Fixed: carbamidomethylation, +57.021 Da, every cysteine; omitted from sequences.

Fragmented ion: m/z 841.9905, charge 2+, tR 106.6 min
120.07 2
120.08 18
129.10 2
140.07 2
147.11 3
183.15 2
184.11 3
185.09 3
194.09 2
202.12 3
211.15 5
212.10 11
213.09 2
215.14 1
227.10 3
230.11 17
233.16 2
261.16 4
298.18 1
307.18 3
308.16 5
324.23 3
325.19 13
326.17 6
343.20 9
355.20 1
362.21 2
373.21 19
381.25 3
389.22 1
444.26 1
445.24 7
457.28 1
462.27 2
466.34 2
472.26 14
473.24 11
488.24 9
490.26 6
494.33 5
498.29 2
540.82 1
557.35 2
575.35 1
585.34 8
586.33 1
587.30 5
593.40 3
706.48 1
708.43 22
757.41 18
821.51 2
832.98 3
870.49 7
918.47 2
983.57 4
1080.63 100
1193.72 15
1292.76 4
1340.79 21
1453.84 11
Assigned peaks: 1080.63 is y10, 1340.79 is y12, 373.21 is y3, 120.08 is F immonium, 757.41 is y7, 230.11 is b2, 1193.72 is y11, 472.26 is b4-H2O, 325.19 is b3-H2O, 212.10 is b2-H2O, 473.24 is b4-NH3, 343.20 is b3, 488.24 is y4, 585.34 is b5-H2O, 870.49 is y8, 490.26 is b4, 326.17 is b3-NH3, 587.30 is y5, 211.15 is internal LP, 494.33 is internal PLIGL, 261.16 is internal IF, 983.57 is y9, 1292.76 is b12-H2O, 593.40 is internal PLIGLV, 832.98 is precursor-H2O^2+, 147.11 is y1, 227.10 is internal PE, 381.25 is internal PLIG, 324.23 is internal LPL, 202.12 is a2, 233.16 is internal IF-CO, 183.15 is internal LP-CO, 129.10 is y1-H2O, 462.27 is a4, 362.21 is internal TIF, 213.09 is b2-NH3, 215.14 is internal TI, 540.82 is y10^2+, 355.20 is y3-H2O, 586.33 is b5-NH3
Likeliest peptide: QTIFLPLIGLVDPEK
P(correct): 0.99
Molecular formula: C80H131N17O22
Explained intensity: 83%
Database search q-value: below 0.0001
Species: Sordaria macrospora

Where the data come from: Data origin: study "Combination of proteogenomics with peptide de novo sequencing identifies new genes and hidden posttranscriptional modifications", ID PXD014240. The sample analysed here came from Sordaria macrospora. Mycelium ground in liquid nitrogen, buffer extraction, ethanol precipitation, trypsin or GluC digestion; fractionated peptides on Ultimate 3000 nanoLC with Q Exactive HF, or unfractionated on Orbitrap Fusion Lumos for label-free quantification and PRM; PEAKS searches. The sample: strain: R19027 (wild type); genotype: wild type; genome: PRJNA391581; material: mycelium; time: 7 days; medium: BMM liquid medium; method: trypsin digestion, pH 8. Proteins were subjected to digestion with trypsin.